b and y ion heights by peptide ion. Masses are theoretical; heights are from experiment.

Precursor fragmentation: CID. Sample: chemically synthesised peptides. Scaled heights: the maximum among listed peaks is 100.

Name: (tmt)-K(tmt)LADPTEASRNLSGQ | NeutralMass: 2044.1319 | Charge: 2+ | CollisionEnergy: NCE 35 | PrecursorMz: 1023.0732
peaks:
(587.428 m/z, 9) (b1)
(686.398 m/z, 3) (b9++)
(700.512 m/z, 4) (b2)
(764.448 m/z, 1) (b10++)
(771.549 m/z, 4) (b3)
(821.470 m/z, 1) (b11++)
(832.427 m/z, 6) (y8)
(878.012 m/z, 2) (b12++)
(886.576 m/z, 100) (b4)
(921.528 m/z, 2) (b13++)
(950.039 m/z, 11) (b14++)
(983.629 m/z, 1) (b5)
(1159.570 m/z, 92) (y11)
(1213.719 m/z, 3) (b7)
(1274.597 m/z, 2) (y12)
(1345.634 m/z, 2) (y13)
(1458.718 m/z, 3) (y14)

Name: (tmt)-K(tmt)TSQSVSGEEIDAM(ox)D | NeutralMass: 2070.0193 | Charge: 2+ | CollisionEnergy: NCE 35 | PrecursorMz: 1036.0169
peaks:
(580.228 m/z, 1) (y5)
(587.428 m/z, 4) (b1)
(588.853 m/z, 4) (b7++)
(617.364 m/z, 3) (b8++)
(681.885 m/z, 16) (b9++)
(688.476 m/z, 2) (b2)
(746.406 m/z, 43) (b10++)
(775.508 m/z, 2) (b3)
(802.948 m/z, 32) (b11++)
(860.462 m/z, 100) (b12++)
(895.980 m/z, 54) (b13++)
(903.566 m/z, 9) (b4)
(969.498 m/z, 32) (b14++)
(982.367 m/z, 7) (y9)
(990.598 m/z, 5) (b5)
(1089.667 m/z, 13) (b6)
(1168.467 m/z, 1) (y11)
(1176.699 m/z, 7) (b7)
(1233.720 m/z, 2) (b8)
(1362.763 m/z, 7) (b9)
(1484.606 m/z, 1) (y14)
(1491.806 m/z, 8) (b10)
(1604.890 m/z, 5) (b11)
(1719.917 m/z, 3) (b12)
(1790.954 m/z, 2) (b13)

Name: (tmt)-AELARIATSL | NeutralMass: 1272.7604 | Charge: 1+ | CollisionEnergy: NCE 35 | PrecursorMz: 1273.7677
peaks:
(430.250 m/z, 26) (b2)
(543.334 m/z, 29) (b3)
(614.371 m/z, 31) (b4)
(660.404 m/z, 8) (y6)
(731.441 m/z, 20) (y7)
(770.472 m/z, 50) (b5)
(844.525 m/z, 100) (y8)
(883.556 m/z, 12) (b6)
(954.593 m/z, 10) (b7)
(973.568 m/z, 8) (y9)
(1055.641 m/z, 13) (b8)
(1142.673 m/z, 54) (b9)

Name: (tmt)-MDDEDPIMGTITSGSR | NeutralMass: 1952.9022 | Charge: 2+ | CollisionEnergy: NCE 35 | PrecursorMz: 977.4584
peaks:
(361.211 m/z, 2) (b1)
(476.238 m/z, 11) (b2)
(507.252 m/z, 1) (y5)
(591.265 m/z, 21) (b3)
(620.336 m/z, 1) (y6)
(720.307 m/z, 7) (b4)
(721.384 m/z, 2) (y7)
(778.405 m/z, 5) (y8)
(835.334 m/z, 93) (b5)
(909.446 m/z, 6) (y9)
(932.387 m/z, 3) (b6)
(1045.471 m/z, 5) (b7)
(1119.583 m/z, 100) (y11)
(1176.511 m/z, 3) (b8)
(1233.533 m/z, 1) (b9)
(1234.610 m/z, 5) (y12)
(1334.581 m/z, 1) (b10)
(1363.652 m/z, 13) (y13)
(1447.665 m/z, 1) (b11)
(1478.679 m/z, 6) (y14)
(1593.706 m/z, 2) (y15)

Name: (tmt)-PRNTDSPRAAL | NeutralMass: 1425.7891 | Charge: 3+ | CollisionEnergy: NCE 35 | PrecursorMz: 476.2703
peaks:
(203.139 m/z, 1) (y2)
(242.166 m/z, 5) (b2++)
(299.187 m/z, 5) (b3++)
(307.685 m/z, 1) (y6++)
(327.223 m/z, 3) (b1)
(349.711 m/z, 3) (b4++)
(365.198 m/z, 1) (y7++)
(407.224 m/z, 100) (b5++)
(430.277 m/z, 3) (y4)
(450.740 m/z, 11) (b6++)
(483.324 m/z, 1) (b2)
(499.267 m/z, 3) (b7++)
(527.330 m/z, 9) (y5)
(597.367 m/z, 1) (b3)
(614.362 m/z, 45) (y6)
(648.354 m/z, 9) (b10++)
(729.389 m/z, 4) (y7)
(830.437 m/z, 1) (y8)
(944.480 m/z, 1) (y9)